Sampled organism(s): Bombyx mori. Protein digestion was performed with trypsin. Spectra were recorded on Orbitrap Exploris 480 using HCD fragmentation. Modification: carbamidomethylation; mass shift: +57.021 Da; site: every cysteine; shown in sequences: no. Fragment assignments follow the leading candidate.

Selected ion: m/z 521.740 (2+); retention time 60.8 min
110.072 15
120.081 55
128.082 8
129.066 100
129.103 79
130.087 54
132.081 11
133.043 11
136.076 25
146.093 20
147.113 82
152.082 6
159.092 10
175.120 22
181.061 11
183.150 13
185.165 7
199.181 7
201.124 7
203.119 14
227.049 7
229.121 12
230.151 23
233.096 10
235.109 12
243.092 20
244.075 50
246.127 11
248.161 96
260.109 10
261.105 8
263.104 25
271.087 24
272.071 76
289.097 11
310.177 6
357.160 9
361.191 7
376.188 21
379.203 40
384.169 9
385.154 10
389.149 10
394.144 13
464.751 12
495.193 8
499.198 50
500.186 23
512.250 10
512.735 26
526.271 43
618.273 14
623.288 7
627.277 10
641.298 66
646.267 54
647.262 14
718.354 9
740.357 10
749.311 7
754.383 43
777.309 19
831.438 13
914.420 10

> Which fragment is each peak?
y2 (248.161); y1 (147.113); y1-H2O (129.103); b2-NH3 (272.071); y5 (641.298); imm F (120.081); y1-NH3 (130.087); b5-H2O (646.267); b4-H2O (499.198); y6 (754.383); y4 (526.271); y3 (379.203); prec-H2O++ (512.735); DF internal (263.104); b2-H2O (271.087); b4-NH3 (500.186); y2-H2O (230.151); IDF internal (376.188); b6-H2O (777.309); DFM internal (394.144); DF-CO internal (235.109); ID internal (229.121); b2 (289.097); imm C(cam) (133.043); CID internal (389.149); y7 (914.420); MT internal (233.096); b3-NH3 (385.154); b3-H2O (384.169); a2 (261.105); DFMT internal (495.193); ID-CO internal (201.124); y3-H2O (361.191); y5-H2O (623.288)

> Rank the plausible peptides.
1) QCIDFMTK - secure

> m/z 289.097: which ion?
Assignment for m/z 289.097: b2, i.e. the first 2 residues (QC), charge 1+.

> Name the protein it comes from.
Putative alpha-L-fucosidase (BmFucA, A0A8D5Y487), residues 84 to 91.

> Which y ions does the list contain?
y1, y2, y3, y4, y5, y6 and y7.

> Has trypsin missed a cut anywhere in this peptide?
Zero.